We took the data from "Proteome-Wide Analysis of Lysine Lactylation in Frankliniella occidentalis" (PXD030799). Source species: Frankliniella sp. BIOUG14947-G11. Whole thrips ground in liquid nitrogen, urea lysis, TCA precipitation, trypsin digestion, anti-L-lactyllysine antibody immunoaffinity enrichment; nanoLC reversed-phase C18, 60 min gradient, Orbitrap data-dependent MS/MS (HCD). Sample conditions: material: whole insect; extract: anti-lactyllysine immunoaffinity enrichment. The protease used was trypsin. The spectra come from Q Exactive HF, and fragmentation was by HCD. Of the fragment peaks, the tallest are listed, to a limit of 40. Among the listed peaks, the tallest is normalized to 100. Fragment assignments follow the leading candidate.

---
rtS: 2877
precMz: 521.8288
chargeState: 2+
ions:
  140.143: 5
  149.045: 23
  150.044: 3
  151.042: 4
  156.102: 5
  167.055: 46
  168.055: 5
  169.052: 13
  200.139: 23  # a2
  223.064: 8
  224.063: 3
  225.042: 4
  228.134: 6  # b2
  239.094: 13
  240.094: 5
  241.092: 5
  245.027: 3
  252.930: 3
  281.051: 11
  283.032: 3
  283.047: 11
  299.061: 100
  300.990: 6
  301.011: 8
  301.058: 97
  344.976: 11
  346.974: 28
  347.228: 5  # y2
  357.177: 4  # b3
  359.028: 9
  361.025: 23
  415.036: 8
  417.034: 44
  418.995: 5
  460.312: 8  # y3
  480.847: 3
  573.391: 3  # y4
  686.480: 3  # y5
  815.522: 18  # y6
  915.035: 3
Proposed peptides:
- NIELILK[Lactyl]K - speculative, 35%
- NIELILKK[Lactyl] - speculative, 5%
- something unlisted - tentative, 60%
Too few site-determining ions to place the modification firmly.